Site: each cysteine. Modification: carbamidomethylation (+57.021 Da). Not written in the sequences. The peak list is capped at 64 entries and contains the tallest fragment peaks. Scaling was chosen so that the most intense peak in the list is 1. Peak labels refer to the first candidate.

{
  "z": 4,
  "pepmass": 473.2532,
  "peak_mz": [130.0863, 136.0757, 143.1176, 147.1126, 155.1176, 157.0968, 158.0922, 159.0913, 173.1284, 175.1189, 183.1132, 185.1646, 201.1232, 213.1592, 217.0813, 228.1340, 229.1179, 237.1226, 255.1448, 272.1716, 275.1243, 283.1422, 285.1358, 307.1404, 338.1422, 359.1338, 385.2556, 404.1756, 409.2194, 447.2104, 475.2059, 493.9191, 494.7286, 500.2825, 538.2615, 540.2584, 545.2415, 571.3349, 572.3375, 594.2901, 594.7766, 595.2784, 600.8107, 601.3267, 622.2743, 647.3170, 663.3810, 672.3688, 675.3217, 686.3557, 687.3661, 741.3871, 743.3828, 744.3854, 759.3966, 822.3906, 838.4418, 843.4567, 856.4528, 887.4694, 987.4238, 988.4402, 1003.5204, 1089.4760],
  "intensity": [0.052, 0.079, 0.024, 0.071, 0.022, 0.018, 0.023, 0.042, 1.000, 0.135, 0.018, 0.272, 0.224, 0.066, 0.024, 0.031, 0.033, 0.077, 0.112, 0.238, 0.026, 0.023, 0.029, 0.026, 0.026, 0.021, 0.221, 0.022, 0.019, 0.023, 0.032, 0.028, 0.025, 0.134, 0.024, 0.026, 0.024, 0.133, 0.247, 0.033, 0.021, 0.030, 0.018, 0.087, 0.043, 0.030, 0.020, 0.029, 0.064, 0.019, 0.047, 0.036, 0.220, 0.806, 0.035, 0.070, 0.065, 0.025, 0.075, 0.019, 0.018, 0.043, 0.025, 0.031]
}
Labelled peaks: 175.1189 [y1 +R]; 272.1716 [y2 +P]; 385.2556 [y3 +L]; 500.2825 [y4 +D]; 601.3267 [y5 +T]; 672.3688 [y6 +A]; 759.3966 [y7 +S]; 856.4528 [y8 +P]; 1003.5204 [y9 +F]; 213.1592 [b2 +VI]; 887.4694 [b8]; 158.0922 [y1-NH3]; 255.1448 [y2-NH3]; 741.3871 [y7-H2O]; 838.4418 [y8-H2O]; 600.8107 [b11-H2O 2+]; 185.1646 [a2]; 475.2059 [internal AEHH]
Leading candidate: VISLAEHHFPSATDLPR (99%)
Chemical formula: C85H132N24O25 | Calculated monoisotopic mass: 1888.9795 Da | Precursor error: +2.2 ppm | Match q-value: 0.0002 | Species: Aedes aegypti | Precursor neutral mass: 1888.984 Da | Residues whose order the peaks leave open: V1-I2, S3-H8

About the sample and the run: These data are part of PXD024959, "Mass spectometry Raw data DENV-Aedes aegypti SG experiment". Organisms in this study: Aedes aegypti and Dengue virus. Digestion of the proteins employed trypsin.